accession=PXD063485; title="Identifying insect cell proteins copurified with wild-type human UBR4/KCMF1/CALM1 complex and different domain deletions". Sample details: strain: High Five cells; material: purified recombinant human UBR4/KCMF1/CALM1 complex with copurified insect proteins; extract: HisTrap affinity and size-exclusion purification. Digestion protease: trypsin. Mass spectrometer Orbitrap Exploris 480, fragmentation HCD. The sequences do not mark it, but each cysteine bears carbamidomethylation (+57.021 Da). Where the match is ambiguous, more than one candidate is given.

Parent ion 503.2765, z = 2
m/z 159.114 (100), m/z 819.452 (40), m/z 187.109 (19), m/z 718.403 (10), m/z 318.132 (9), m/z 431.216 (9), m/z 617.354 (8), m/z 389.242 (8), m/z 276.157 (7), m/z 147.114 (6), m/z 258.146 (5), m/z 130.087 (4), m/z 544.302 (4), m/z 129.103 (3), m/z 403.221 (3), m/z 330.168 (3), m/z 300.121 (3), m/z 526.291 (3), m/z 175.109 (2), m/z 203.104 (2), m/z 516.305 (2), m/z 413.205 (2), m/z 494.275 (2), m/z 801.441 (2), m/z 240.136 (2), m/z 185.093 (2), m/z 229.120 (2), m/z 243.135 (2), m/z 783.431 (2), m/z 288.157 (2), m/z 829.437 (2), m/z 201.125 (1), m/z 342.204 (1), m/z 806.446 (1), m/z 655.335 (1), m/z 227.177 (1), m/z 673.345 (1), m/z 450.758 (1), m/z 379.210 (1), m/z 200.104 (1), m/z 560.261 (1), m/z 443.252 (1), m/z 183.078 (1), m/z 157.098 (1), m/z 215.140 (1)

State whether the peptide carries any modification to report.
No reportable modification.

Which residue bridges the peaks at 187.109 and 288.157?
For a gap of 101.048, the match is threonine (T), with residue mass 101.048.

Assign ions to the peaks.
147.114 is y1+ +K | 276.157 is y2+ +E | 389.242 is y3+ +L | 617.354 is y5+ +DL | 718.403 is y6+ +T | 819.452 is y7+ +T | 187.109 is b2+ +SV | 288.157 is b3+ +T | 129.103 is y1-H2O+ | 130.087 is y1-NH3+ | 258.146 is y2-H2O+ | 801.441 is y7-H2O+ | 450.758 is y8-H2O++ | 159.114 is a2+ | 494.275 is parent-H2O++ | 175.109 is int(TT-CO) | 185.093 is int(TT-H2O) | 201.125 is int(VT) | 203.104 is int(TT) | 215.140 is int(LE-CO) | 227.177 is int(LL) | 229.120 is int(DL) | 243.135 is int(LE) | 300.121 is int(TTD-H2O) | 318.132 is int(TTD) | 330.168 is int(TDL) | 342.204 is int(DLL) | 431.216 is int(TTDL) | 443.252 is int(TDLL)

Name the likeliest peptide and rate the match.
SVTTDLLEK (confidence 99%)

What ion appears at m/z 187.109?
m/z: 187.109 | Ion: b2+ | Description: the first 2 residues (SV), charge 1+